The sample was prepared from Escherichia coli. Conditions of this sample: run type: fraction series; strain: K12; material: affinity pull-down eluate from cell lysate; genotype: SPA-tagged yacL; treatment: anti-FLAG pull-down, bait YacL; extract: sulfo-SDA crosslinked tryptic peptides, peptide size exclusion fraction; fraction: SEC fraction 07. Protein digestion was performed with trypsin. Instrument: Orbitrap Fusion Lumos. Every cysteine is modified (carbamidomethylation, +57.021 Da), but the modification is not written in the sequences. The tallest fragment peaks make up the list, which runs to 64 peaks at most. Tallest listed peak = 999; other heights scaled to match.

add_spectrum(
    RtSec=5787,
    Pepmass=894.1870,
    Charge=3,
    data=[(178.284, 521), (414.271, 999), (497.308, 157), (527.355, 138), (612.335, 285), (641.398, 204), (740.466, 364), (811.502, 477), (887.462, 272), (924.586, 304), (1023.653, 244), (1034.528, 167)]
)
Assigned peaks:
  414.27 y4
  527.36 y5
  612.34 b6
  641.40 y6
  740.47 y7
  811.50 y8
  887.46 b8
  924.59 y9
  1023.65 y10
  1034.53 b9
Candidates, best first:
1. LAQEGLFQFPTVIGGVVLAVNIPGLK	90%
Chemical formula: C127H206N30O33 | Theoretical neutral mass: 2679.5364 Da | Mass error: +1.0 ppm | Share of listed intensity explained: 84% | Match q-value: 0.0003 | Protein: Phosphate-binding protein PstS (pstS, P0AG82) | Neutral mass: 2679.539 Da | Residues the ladder does not order: L1-L6, F7-Q8, P10-V16, P23-K26